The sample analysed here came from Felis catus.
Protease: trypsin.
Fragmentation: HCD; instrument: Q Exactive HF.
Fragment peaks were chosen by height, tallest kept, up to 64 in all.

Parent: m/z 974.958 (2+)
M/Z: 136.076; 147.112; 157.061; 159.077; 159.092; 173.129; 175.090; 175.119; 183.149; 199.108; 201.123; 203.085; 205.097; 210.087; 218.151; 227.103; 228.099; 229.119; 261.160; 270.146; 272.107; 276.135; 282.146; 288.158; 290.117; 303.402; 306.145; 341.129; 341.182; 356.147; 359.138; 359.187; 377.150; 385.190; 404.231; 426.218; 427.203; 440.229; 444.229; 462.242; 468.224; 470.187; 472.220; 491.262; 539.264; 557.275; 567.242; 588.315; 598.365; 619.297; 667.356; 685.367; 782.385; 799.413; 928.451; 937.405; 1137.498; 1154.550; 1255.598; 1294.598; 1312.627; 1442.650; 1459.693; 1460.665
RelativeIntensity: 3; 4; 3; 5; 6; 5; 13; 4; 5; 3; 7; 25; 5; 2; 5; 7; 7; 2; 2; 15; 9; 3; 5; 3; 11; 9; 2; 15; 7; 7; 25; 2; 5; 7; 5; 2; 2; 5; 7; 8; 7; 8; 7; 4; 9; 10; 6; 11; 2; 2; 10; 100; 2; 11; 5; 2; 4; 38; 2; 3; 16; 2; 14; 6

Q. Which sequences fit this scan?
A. {"MASSIFGTPEENPPSWAK": "secure, 99%"}

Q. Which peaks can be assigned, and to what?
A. 147.112 y1+ | 159.077 internal-AS | 159.092 imm W | 175.090 a2+ | 199.108 internal-TP | 201.123 y2-NH3+ | 203.085 b2+ | 205.097 internal-FG | 218.151 y2+ | 227.103 internal-PE | 261.160 internal-IF | 270.146 internal-SSI-H2O | 272.107 b3-H2O+ | 282.146 internal-PPS | 288.158 internal-SSI | 290.117 b3+ | 306.145 internal-FGT | 356.147 internal-PEE | 359.138 b4-H2O+ | 377.150 b4+ | 404.231 y3+ | 468.224 internal-PPSW | 470.187 internal-PEEN | 472.220 b5-H2O+ | 491.262 y4+ | 539.264 internal-PPSWA | 567.242 internal-PEENP | 588.315 y5+ | 619.297 b6-H2O+ | 667.356 y6-H2O+ | 685.367 y6+ | 782.385 y7-NH3+ | 799.413 y7+ | 928.451 y8+ | 1154.550 y10+ | 1255.598 y11+ | 1294.598 y12-H2O+ | 1312.627 y12+ | 1442.650 y13-NH3+ | 1459.693 y13+

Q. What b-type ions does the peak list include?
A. b2, b3 and b4.

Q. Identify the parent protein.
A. Jupiter microtubule associated homolog 1 (JPT1, A0ABI8AJF2), residues 152 to 169.

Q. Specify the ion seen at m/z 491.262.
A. m/z 491.262 = y4+; the last 4 residues (SWAK), charge 1+.